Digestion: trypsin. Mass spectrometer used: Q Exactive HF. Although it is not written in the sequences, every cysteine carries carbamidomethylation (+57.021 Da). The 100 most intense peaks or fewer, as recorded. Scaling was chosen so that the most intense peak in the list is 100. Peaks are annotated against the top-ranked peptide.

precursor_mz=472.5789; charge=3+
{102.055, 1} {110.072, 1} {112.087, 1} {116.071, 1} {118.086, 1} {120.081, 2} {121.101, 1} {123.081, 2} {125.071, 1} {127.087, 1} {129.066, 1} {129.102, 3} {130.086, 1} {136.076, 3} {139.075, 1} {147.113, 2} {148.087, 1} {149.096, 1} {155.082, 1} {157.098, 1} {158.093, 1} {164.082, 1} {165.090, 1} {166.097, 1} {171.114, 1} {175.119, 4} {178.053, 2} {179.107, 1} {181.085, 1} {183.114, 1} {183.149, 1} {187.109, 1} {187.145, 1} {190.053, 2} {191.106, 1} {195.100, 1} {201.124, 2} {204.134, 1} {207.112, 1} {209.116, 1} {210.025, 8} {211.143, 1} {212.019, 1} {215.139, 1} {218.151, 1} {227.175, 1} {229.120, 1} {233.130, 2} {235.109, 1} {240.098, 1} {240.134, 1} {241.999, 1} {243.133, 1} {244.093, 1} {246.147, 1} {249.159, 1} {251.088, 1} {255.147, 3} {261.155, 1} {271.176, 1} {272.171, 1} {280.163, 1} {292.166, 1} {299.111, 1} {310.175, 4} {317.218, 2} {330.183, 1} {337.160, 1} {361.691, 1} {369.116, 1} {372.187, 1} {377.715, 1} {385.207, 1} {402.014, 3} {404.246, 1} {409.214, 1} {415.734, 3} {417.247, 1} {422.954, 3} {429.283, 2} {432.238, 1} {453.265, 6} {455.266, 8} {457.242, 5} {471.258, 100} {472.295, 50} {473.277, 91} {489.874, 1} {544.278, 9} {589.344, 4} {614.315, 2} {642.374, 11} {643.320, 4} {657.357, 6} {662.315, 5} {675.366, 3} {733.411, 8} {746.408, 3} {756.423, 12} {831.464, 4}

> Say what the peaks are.
147.113 y1 +K, 310.175 y2 +Y, 457.242 y3 +F, 544.278 y4 +S, 657.357 y5 +L, 377.715 y6²⁺ +P, 662.315 b6, 129.102 y1-H2O, 130.086 y1-NH3, 292.166 y2-H2O, 372.187 b3-NH3, 233.130 a2, 102.055 imm(E), 120.081 imm(F), 136.076 imm(Y)

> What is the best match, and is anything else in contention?
* M[+15.9949]IKSEGPLSFYK	0.99

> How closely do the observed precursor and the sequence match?
A theoretical m/z of 472.5795 puts the error at -1.2 ppm.

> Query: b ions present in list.
b6.

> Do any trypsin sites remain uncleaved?
Number missed: 1, directly after K3.